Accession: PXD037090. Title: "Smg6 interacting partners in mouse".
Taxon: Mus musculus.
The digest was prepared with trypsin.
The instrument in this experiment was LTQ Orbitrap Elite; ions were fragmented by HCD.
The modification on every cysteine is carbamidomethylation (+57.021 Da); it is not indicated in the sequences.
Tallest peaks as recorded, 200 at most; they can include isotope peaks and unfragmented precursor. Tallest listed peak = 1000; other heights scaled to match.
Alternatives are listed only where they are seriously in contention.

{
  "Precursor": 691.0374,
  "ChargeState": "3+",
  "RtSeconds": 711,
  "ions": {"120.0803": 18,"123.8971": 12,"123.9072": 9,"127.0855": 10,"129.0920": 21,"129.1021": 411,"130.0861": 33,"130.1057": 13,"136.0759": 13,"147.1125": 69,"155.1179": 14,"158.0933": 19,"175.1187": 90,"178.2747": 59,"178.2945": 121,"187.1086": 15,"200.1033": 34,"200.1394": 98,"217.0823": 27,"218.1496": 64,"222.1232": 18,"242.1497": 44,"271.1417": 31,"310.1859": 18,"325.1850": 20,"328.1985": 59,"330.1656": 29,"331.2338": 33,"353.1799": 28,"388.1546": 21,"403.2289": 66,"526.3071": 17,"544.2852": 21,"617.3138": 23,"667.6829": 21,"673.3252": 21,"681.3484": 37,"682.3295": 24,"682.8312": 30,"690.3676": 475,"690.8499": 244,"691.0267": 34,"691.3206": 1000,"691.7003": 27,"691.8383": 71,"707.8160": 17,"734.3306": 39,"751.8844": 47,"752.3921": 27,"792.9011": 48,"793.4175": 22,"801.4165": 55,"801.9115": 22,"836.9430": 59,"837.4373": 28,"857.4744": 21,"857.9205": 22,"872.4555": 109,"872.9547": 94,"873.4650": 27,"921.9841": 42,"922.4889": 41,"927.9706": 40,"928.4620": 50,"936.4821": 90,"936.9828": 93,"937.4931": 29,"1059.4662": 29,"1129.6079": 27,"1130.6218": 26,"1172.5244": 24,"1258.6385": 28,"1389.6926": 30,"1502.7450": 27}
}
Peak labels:
129.1021,y1-H2O
130.0861,y1-NH3
130.1057,y1-H2O iso1
147.1125,y1
200.1394,b2
218.1496,y2
242.1497,AAV internal
271.1417,QAA internal
310.1859,b3-H2O
328.1985,b3
331.2338,y3
751.8844,y12++
752.3921,y12++ iso1
792.9011,y13-NH3++
801.4165,y13++
801.9115,y13++ iso1
836.9430,y14++
837.4373,y14++ iso1
872.4555,y15++
872.9547,y15++ iso1
927.9706,y16-NH3++
936.4821,y16++
936.9828,y16++ iso1
1129.6079,y9
1258.6385,y10
1389.6926,y11
1502.7450,y12
Matches:
* AKQAAVLMEQERQQEIAK (high)
Elemental formula: C87H151N27O29S | Calculated monoisotopic mass: 2070.0892 Da | Precursor mass error: +0.6 ppm | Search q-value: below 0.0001 | Protein's organism: Mus musculus | Observed mass: 2070.090 Da | Stretches of unproven order: A1-K2, Q10-E15